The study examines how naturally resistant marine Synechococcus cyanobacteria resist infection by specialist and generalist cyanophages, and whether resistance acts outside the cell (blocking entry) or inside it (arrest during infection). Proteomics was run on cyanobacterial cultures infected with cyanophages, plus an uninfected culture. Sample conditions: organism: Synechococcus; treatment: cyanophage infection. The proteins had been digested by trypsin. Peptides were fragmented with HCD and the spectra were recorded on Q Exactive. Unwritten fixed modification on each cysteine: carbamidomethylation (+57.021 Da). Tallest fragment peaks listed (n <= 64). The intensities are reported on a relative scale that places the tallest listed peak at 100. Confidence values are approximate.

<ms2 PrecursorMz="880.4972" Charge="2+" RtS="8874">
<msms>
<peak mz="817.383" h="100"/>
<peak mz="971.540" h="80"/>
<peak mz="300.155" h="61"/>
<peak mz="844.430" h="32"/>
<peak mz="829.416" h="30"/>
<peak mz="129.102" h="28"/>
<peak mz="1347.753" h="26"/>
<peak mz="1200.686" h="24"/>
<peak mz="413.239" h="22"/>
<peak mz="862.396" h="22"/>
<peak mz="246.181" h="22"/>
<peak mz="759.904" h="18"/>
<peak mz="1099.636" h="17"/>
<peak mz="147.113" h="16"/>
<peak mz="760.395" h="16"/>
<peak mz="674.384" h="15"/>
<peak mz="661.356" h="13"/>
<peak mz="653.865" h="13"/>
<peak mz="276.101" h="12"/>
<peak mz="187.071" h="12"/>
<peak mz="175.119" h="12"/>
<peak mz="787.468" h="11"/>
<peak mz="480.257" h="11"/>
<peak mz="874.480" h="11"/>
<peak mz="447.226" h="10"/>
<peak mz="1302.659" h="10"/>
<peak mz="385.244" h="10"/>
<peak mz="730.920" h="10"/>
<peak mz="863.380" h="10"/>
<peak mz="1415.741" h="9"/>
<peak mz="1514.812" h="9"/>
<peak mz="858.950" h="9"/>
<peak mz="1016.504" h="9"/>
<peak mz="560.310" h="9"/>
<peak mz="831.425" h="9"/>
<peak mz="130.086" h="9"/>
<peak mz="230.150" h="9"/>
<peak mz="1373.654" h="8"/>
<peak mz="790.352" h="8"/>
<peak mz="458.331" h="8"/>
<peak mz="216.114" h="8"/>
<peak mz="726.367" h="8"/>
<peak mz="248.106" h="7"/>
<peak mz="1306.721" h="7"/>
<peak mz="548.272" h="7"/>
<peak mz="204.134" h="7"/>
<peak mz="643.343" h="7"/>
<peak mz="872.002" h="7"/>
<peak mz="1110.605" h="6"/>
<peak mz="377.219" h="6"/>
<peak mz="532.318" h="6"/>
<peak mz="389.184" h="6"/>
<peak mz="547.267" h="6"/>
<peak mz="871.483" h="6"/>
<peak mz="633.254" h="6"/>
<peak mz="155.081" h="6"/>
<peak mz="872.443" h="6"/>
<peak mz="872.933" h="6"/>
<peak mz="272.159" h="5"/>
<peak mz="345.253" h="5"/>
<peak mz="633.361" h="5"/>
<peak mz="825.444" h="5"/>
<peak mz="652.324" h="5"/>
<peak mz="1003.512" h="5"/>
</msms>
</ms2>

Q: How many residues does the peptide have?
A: It contains 16 residues.

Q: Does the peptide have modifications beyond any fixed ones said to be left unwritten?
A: No, none.

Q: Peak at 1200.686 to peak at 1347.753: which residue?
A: Between the peaks lies a gap of 147.067, matching phenylalanine (F), for which the residue mass is 147.068.

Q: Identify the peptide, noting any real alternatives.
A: GELIFTKPETGELVVK - high, 99%

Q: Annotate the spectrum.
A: 129.102: y1-H2O+, 130.086: y1-NH3+, 147.113: y1+, 187.071: b2+, 230.150: int(TK), 246.181: y2+, 272.159: a3+, 300.155: b3+, 345.253: y3+, 377.219: int(FTK), 385.244: a4+, 413.239: b4+, 458.331: y4+, 560.310: b5+, 633.361: a6+, 643.343: b6-H2O+, 661.356: b6+, 674.384: y12++, 730.920: y13++, 787.468: y14++, 871.483: parent-H2O++, 874.480: y8+, 971.540: y9+, 1099.636: y10+, 1200.686: y11+, 1302.659: b12+, 1347.753: y12+, 1415.741: b13+, 1514.812: b14+

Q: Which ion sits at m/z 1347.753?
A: For m/z 1347.753, the assignment is y12+: the last 12 residues (FTKPETGELVVK), charge 1+.

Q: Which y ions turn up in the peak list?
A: y1, y2, y3, y4, y8, y9, y10, y11, y12, y13 and y14.

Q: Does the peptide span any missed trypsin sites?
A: No, none.